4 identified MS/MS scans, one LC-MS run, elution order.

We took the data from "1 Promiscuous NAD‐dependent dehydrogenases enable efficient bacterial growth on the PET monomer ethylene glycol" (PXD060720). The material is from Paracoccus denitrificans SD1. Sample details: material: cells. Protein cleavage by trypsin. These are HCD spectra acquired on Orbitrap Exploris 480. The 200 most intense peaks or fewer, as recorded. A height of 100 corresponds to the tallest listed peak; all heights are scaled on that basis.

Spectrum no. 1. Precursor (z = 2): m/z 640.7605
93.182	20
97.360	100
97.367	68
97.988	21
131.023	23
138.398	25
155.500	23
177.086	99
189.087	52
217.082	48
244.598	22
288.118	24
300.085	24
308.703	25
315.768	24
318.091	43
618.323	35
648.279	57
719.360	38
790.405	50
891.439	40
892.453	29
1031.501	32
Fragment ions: 177.086 -> y2, 189.087 -> a2, 217.082 -> b2, 288.118 -> b3, 648.279 -> y7
Candidate peptides: {"SEADETPADSTSA": "90%"}
Calculated mass: 1279.5052 Da; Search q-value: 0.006; Taxon: Paracoccus denitrificans; Order taken from the database: S1-E2, D4-T6, P7-T11, S12-A13

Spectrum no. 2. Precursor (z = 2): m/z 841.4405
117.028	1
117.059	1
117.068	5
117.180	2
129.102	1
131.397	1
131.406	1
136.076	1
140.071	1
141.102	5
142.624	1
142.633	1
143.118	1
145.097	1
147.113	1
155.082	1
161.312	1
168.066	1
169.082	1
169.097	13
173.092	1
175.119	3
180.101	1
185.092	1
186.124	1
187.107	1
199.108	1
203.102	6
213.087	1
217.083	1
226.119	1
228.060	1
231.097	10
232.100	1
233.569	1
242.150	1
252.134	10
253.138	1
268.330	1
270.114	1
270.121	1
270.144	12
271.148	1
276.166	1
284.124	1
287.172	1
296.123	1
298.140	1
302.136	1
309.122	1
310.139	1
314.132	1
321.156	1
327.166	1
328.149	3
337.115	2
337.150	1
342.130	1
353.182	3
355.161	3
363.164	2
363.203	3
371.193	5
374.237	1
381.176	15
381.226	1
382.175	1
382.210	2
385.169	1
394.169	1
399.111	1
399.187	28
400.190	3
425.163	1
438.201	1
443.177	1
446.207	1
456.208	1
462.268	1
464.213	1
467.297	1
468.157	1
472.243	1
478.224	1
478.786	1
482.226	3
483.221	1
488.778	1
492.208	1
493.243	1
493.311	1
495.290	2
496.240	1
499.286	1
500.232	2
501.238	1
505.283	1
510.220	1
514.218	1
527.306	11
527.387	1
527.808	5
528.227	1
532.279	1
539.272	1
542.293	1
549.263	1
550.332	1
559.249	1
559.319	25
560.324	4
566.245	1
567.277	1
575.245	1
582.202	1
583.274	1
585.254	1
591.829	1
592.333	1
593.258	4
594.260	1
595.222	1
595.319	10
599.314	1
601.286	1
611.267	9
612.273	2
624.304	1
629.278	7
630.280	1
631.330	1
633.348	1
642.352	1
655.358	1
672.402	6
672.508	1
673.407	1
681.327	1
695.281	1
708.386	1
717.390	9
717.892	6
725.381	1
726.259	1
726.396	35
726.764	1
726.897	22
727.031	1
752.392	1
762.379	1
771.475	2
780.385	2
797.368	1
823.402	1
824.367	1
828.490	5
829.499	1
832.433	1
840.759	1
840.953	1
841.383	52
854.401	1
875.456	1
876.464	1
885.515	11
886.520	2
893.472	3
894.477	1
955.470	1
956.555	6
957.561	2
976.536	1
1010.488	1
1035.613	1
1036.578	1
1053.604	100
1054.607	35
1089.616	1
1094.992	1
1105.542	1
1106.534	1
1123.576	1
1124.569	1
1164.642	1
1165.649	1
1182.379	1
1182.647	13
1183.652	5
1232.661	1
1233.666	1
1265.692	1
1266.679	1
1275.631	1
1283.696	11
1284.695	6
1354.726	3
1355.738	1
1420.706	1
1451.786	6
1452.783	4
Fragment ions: 141.102 -> int. PA-28, 145.097 -> int. AT-28, 155.082 -> int. AT-18, 169.097 -> int. PA, 173.092 -> int. AT, 175.119 -> y1, 187.107 -> int. VS, 203.102 -> a2, 213.087 -> b2-18, 226.119 -> int. PAG, 231.097 -> b2, 232.100 -> b2+i, 252.134 -> int. PAT-18, 253.138 -> int. PAT-18+i, 270.144 -> int. PAT, 271.148 -> int. PAT+i, 276.166 -> y2, 284.124 -> int. ATE-18, 298.140 -> int. EPA, 302.136 -> int. ATE, 310.139 -> b3-18, 328.149 -> b3, 355.161 -> int. EPAG, 371.193 -> a4, 381.176 -> b4-18, 382.210 -> int. PAGGV, 399.187 -> b4, 400.190 -> b4+i, 462.268 -> y4, 472.243 -> a5, 482.226 -> b5-18, 495.290 -> int. PAGGVI, 496.240 -> int. PATEP, 500.232 -> b5, 501.238 -> b5+i, 527.306 -> y11^2, 527.808 -> y11^2+i, 542.293 -> y5-17, 559.319 -> y5, 560.324 -> y5+i, 567.277 -> int. PATEPA, 591.829 -> y12^2, 592.333 -> y12^2+i, 601.286 -> a6, 611.267 -> b6-18, 612.273 -> b6-18+i, 629.278 -> b6, 630.280 -> b6+i, 633.348 -> y13-18^2, 642.352 -> y13^2, 672.402 -> y6, 673.407 -> y6+i, 717.390 -> y15-18^2, 717.892 -> y15-18^2+i, 726.396 -> y15^2, 726.897 -> y15^2+i, 771.475 -> y7, 797.368 -> b8, 828.490 -> y8, 829.499 -> y8+i, 832.433 -> parent-18^2, 885.515 -> y9, 886.520 -> y9+i, 956.555 -> y10, 957.561 -> y10+i, 1010.488 -> b11, 1036.578 -> y11-17, 1053.604 -> y11, 1054.607 -> y11+i, 1164.642 -> y12-18, 1165.649 -> y12-18+i, 1182.647 -> y12, 1183.652 -> y12+i, 1265.692 -> y13-18, 1266.679 -> y13-17, 1283.696 -> y13, 1284.695 -> y13+i, 1354.726 -> y14, 1355.738 -> y14+i, 1451.786 -> y15, 1452.783 -> y15+i
Candidate peptides: {"TEPATEPAGGVIPVSTR": "99%"}
Calculated mass: 1680.8683 Da; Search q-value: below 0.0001; Taxon: Paracoccus denitrificans; Order taken from the database: T1-E2, V14-S15

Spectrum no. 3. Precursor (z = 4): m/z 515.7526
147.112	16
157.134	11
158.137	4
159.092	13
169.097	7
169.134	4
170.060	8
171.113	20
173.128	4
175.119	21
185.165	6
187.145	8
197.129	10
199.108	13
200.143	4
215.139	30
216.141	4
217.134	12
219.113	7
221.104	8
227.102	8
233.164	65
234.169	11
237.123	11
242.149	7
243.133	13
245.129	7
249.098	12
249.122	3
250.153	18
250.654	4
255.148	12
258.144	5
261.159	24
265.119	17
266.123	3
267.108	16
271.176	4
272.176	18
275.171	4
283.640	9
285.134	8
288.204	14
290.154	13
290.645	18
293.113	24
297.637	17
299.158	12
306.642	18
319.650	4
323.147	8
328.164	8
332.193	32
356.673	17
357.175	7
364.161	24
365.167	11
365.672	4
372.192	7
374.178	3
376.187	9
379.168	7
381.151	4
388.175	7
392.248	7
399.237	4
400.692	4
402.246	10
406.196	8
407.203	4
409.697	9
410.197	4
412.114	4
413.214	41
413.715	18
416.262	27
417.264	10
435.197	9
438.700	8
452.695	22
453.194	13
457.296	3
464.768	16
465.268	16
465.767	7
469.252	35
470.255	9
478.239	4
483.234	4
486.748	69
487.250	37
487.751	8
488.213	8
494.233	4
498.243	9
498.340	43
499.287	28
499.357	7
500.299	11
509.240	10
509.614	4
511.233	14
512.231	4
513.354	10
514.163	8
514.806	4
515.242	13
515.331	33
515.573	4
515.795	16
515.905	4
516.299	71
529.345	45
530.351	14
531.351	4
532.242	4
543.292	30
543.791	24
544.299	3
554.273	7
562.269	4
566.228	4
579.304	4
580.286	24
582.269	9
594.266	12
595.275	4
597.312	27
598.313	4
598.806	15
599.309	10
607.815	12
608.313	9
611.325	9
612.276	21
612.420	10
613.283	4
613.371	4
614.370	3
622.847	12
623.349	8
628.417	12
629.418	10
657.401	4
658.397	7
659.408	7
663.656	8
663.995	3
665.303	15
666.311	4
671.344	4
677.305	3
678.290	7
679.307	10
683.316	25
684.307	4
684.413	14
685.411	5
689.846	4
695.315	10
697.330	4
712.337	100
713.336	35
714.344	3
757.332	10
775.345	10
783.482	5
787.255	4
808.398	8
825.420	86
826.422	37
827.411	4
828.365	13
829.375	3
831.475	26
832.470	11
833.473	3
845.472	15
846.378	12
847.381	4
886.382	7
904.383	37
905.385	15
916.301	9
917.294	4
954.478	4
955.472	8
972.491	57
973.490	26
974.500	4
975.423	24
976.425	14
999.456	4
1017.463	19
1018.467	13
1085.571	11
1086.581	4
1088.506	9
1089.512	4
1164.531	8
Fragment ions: 147.112 -> y1, 169.097 -> b2, 199.108 -> int. PE-28, 215.139 -> int. EL-28, 216.141 -> int. EL-28+i, 227.102 -> int. PE, 233.164 -> int. LF-28, 234.169 -> int. LF-28+i, 237.123 -> int. TY-28, 243.133 -> int. EL, 249.098 -> int. EH-18, 249.122 -> int. FT, 258.144 -> y2-17, 261.159 -> int. LF, 265.119 -> int. TY, 266.123 -> int. QH, 267.108 -> int. EH, 275.171 -> y2, 285.134 -> int. HF, 290.645 -> y5-17^2, 293.113 -> int. YE, 299.158 -> y5^2, 323.147 -> int. QHG, 332.193 -> y3, 356.673 -> y6^2, 357.175 -> int. LDQ, 364.161 -> int. PEH, 365.167 -> int. PEH+i, 376.187 -> int. FLD, 381.151 -> int. DQH, 406.196 -> int. YEL, 407.203 -> a4, 413.214 -> y7^2, 413.715 -> y7^2+i, 435.197 -> b4, 469.252 -> y4, 470.255 -> y4+i, 478.239 -> y8-17^2, 486.748 -> y8^2, 487.250 -> y8^2+i, 487.751 -> y8^2+2i, 488.213 -> b8^2, 494.233 -> int. LDQH, 511.233 -> int. PEHF, 512.231 -> int. PEHF+i, 543.292 -> y9^2, 543.791 -> y9^2+i, 554.273 -> a5, 580.286 -> y5-17, 582.269 -> b5, 597.312 -> y5, 598.313 -> y5+i, 598.806 -> y10-18^2, 599.309 -> y10-18^2+i, 607.815 -> y10^2, 608.313 -> y10^2+i, 612.276 -> int. PEHFT, 613.283 -> int. PEHFT+i, 663.656 -> y16^3, 663.995 -> y16^3+i, 665.303 -> b6-18, 666.311 -> b6-18+i, 683.316 -> b6, 695.315 -> y6-17, 712.337 -> y6, 713.336 -> y6+i, 714.344 -> y6+2i, 775.345 -> int. PEHFTY, 808.398 -> y7-17, 825.420 -> y7, 826.422 -> y7+i, 828.365 -> b7-18, 829.375 -> b7-18+i, 846.378 -> b7, 847.381 -> b7+i, 954.478 -> y8-18, 955.472 -> y8-17, 972.491 -> y8, 973.490 -> y8+i, 974.500 -> y8+2i, 975.423 -> b8, 976.425 -> b8+i, 1085.571 -> y9, 1086.581 -> y9+i, 1088.506 -> b9, 1089.512 -> b9+i
Candidate peptides: {"APEHFTYELFLDQHGQK": "99%"}
Calculated mass: 2058.9799 Da; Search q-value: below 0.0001; Taxon: Paracoccus denitrificans; Order taken from the database: E3-H4

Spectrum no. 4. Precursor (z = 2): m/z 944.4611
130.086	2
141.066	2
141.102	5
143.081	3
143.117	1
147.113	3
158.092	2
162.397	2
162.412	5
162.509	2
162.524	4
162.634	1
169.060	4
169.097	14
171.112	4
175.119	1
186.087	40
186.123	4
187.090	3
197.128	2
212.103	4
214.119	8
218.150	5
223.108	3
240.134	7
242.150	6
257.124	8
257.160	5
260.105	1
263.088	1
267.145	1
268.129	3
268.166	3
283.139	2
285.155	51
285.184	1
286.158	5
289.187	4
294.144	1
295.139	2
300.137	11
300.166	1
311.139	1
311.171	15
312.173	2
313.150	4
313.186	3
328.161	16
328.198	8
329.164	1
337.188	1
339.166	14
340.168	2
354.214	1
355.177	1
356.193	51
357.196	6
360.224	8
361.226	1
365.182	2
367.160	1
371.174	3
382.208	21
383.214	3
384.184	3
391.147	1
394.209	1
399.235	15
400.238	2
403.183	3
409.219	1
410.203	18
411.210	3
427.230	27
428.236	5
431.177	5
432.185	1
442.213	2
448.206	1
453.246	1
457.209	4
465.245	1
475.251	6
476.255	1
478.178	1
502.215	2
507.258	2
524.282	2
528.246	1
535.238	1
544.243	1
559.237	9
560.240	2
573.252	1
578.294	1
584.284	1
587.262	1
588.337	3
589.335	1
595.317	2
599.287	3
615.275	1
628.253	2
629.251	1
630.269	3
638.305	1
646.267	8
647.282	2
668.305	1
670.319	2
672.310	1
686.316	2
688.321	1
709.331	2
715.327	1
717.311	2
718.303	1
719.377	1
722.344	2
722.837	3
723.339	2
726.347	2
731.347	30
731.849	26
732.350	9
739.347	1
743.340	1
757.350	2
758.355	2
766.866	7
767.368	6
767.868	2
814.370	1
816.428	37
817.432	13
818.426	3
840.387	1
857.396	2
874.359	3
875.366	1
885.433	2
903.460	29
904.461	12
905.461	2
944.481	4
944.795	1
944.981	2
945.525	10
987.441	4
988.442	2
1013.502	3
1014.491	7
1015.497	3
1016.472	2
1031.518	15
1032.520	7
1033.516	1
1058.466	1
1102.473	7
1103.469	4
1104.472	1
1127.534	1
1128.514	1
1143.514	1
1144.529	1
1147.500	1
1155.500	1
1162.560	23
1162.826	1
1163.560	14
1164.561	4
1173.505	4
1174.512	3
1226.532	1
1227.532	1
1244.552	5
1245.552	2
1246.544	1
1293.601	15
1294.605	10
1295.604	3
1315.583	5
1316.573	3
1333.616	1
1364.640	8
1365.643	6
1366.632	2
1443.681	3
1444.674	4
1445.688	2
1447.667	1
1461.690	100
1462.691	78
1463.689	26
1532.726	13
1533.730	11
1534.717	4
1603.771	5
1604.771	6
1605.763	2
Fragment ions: 130.086 -> y1-17, 141.102 -> int. AP-28, 143.081 -> int. AA, 143.117 -> int. VA-28, 147.113 -> y1, 158.092 -> a2, 169.060 -> b2-17, 169.097 -> int. AP, 171.112 -> int. VA, 186.087 -> b2, 186.123 -> int. NV-28, 187.090 -> b2+i, 214.119 -> int. NV, 218.150 -> y2, 240.134 -> int. AAP, 242.150 -> int. VAA, 257.160 -> a3, 260.105 -> int. MQ, 263.088 -> int. MM, 267.145 -> b3-18, 268.129 -> b3-17, 285.155 -> b3, 286.158 -> b3+i, 289.187 -> y3, 295.139 -> int. QSP-18, 300.137 -> int. PAM, 311.171 -> int. AAPA, 312.173 -> int. AAPA+i, 313.150 -> int. QSP, 328.198 -> a4, 339.166 -> b4-17, 340.168 -> b4-17+i, 356.193 -> b4, 357.196 -> b4+i, 360.224 -> y4, 361.226 -> y4+i, 371.174 -> int. APAM, 391.147 -> int. MMQ, 399.235 -> a5, 400.238 -> a5+i, 409.219 -> b5-18, 410.203 -> b5-17, 411.210 -> b5-17+i, 427.230 -> b5, 428.236 -> b5+i, 431.177 -> int. PAMM, 457.209 -> int. PMLD, 475.251 -> y5, 476.255 -> y5+i, 478.178 -> int. MMQS, 507.258 -> b6-17, 524.282 -> b6, 528.246 -> int. PMLDA, 559.237 -> int. PAMMQ, 560.240 -> int. PAMMQ+i, 578.294 -> b7-17, 588.337 -> y6, 589.335 -> y6+i, 595.317 -> b7, 599.287 -> int. PMLDAA, 646.267 -> int. PAMMQS, 709.331 -> b8-17, 719.377 -> y7, 722.344 -> y14-18^2, 722.837 -> y14-17^2, 723.339 -> y14-17^2+i, 731.347 -> y14^2, 731.849 -> y14^2+i, 732.350 -> y14^2+2i, 766.866 -> y15^2, 767.368 -> y15^2+i, 767.868 -> y15^2+2i, 816.428 -> y8, 817.432 -> y8+i, 857.396 -> b9, 903.460 -> y9, 904.461 -> y9+i, 905.461 -> y9+2i, 1013.502 -> y10-18, 1014.491 -> y10-17, 1015.497 -> y10-17+i, 1031.518 -> y10, 1032.520 -> y10+i, 1033.516 -> y10+2i, 1162.560 -> y11, 1163.560 -> y11+i, 1164.561 -> y11+2i, 1293.601 -> y12, 1294.605 -> y12+i, 1295.604 -> y12+2i, 1364.640 -> y13, 1365.643 -> y13+i, 1443.681 -> y14-18, 1444.674 -> y14-17, 1445.688 -> y14-17+i, 1461.690 -> y14, 1462.691 -> y14+i, 1463.689 -> y14+2i, 1532.726 -> y15, 1533.730 -> y15+i, 1603.771 -> y16, 1604.771 -> y16+i, 1605.763 -> y16+2i
Candidate peptides: {"ANVAAPAMMQSPMLDAAAK": "98%"}
Calculated mass: 1886.9053 Da; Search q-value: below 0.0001; Taxon: Paracoccus denitrificans; Order taken from the database: A1-N2